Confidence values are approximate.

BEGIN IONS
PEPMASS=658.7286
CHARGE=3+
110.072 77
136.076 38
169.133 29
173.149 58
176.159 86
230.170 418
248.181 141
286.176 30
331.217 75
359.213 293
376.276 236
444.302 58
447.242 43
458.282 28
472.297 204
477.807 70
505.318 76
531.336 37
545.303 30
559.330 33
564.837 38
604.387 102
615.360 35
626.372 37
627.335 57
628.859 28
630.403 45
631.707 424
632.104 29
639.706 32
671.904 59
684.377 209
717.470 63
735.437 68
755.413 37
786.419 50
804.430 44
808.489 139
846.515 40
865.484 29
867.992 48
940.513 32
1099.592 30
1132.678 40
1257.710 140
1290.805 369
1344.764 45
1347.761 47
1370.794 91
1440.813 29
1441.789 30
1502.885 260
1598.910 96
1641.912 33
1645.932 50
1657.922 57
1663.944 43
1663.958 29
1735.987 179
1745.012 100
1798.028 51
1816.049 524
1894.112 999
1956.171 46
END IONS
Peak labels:
376.276,y1 +K(tmt)
505.318,y2 +E
604.387,y3 +V
717.470,y4 +I
846.515,y5 +E
1290.805,y7 +SK(tmt)
1502.885,y9 +PD
808.489,y10++ +L
359.213,b1 +(tmt)-E
472.297,b2 +L
684.377,b4 +PD
564.837,b6++ +SK(tmt)
1257.710,b7 +E
1370.794,b8 +I
735.437,b9++ +V
1598.910,b10 +E
331.217,a1
444.302,a2
786.419,internal PDSK(tmt)E
230.170,tag ion
Rank 1: (tmt)-ELPDSK(tmt)EIVEK(tmt) (prob. 99%)
PTMs: a TMT 6/10/11-plex tag on the N-terminus, a TMT 6/10/11-plex tag on K6 and a TMT 6/10/11-plex tag on K11
Backbone bonds with an ion: 8 of 10
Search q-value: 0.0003
Neutral mass: 1973.164 Da
Order taken from the database: P3-D4, S5-K6

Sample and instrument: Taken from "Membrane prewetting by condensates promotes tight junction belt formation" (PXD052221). Species: Canis lupus familiaris. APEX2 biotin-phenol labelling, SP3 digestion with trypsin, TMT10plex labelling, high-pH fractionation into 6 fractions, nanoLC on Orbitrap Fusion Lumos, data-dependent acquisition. Conditions of this sample: strain: MDCK-II. For digestion, trypsin was used. Recorded on Orbitrap Fusion Lumos.